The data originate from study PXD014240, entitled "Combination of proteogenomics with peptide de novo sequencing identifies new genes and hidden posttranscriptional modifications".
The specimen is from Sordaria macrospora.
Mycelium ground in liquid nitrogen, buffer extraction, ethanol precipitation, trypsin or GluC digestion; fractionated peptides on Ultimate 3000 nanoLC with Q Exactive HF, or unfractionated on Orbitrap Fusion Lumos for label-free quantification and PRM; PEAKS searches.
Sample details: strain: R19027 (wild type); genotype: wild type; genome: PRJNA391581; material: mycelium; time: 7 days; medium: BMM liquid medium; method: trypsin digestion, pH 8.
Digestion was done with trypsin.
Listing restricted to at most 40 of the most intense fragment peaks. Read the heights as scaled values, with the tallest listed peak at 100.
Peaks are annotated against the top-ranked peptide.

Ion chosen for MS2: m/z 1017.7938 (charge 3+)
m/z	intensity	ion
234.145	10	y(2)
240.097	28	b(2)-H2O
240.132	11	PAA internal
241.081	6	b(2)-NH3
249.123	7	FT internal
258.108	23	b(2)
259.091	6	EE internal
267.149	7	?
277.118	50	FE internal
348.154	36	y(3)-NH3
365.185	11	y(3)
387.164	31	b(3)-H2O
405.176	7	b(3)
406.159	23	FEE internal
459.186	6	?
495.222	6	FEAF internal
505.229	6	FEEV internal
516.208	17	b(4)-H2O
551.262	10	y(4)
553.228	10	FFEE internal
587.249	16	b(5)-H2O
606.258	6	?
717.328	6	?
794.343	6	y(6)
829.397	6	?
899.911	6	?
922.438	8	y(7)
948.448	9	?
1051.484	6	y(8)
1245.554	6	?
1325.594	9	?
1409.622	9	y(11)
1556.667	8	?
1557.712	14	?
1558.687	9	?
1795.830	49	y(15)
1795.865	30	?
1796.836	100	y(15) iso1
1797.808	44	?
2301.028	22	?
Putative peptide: EQFEAFFEEVPAAFTEQEKNEWMSK 90%
Modifications: none
Theoretical neutral mass: 3050.3644 Da
Bonds covered: 10 of 24
Protein: MGS-like domain-containing protein (SMACR_05730, A0A8S8ZBR0)
Species: Sordaria macrospora
Measured neutral mass: 3050.360 Da